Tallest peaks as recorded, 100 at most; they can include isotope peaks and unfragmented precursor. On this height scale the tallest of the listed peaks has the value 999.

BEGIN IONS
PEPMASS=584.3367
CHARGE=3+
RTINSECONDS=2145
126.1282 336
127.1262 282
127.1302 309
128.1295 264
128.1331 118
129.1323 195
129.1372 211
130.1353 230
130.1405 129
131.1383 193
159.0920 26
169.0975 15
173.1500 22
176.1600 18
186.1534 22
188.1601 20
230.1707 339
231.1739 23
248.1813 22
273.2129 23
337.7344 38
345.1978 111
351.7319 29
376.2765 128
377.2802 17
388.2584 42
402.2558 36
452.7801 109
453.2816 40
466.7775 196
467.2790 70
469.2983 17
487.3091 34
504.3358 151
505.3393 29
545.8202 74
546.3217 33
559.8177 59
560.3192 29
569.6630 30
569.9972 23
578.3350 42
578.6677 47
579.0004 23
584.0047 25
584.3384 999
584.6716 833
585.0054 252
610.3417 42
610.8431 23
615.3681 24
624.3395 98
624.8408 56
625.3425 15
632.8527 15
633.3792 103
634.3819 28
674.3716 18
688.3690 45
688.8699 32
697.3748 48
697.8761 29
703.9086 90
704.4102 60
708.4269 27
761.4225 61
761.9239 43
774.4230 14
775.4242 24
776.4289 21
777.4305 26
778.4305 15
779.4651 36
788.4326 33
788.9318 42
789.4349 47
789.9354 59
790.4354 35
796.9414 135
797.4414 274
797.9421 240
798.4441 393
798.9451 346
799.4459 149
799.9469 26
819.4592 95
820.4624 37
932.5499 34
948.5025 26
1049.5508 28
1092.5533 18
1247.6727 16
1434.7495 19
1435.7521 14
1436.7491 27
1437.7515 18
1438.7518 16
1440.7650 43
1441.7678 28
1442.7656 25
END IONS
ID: (tmt)-DK(tmt)TEWEQK(tmt)
Estimated confidence: high, 99%
Calculated mass: 1749.9870 Da | Intensity explained: 68% | Bond coverage: 7 of 7 | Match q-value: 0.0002 | Protein: High mobility group protein Z (HmgZ, Q06943)
Assignments: reporter ion at 126.13 | reporter ion at 127.13 | reporter ion at 127.13 | reporter ion at 128.13 | reporter ion at 128.13 | reporter ion at 129.13 | reporter ion at 129.14 | reporter ion at 130.14 | reporter ion at 130.14 | reporter ion at 131.14 | immonium W at 159.09 | intact tag at 230.17 | intact tag+i at 231.17 | b1 at 345.20 | b2^2 at 351.73 | y1 at 376.28 | y1+i at 377.28 | b3^2 at 402.26 | b4^2 at 466.78 | b4^2+i at 467.28 | y2-17 at 487.31 | y2 at 504.34 | y2+i at 505.34 | b5^2 at 559.82 | b5^2+i at 560.32 | prec-18^3 at 578.34 | prec-18^3+i at 578.67 | prec-18^3+2i at 579.00 | prec^3 at 584.34 | prec^3+i at 584.67 | prec^3+2i at 585.01 | y3-18 at 615.37 | b6^2 at 624.34 | b6^2+i at 624.84 | b6^2+2i at 625.34 | y3 at 633.38 | y3+i at 634.38 | b7^2 at 688.37 | b7^2+i at 688.87 | y7^2 at 703.91 | y7^2+i at 704.41 | y4 at 819.46 | y4+i at 820.46 | b4 at 932.55 | y5 at 948.50 | y6 at 1049.55 | b6 at 1247.67

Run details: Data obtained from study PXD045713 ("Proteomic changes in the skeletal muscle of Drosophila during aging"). Organism of origin: Drosophila melanogaster. Conditions of this sample: run type: fraction series; strain: w1118; material: thorax (skeletal muscle), male; mixed conditions: age 1 week and 8 weeks; fraction: 13. The sample was digested using trypsin. How were the spectra acquired? On Orbitrap Fusion, using HCD.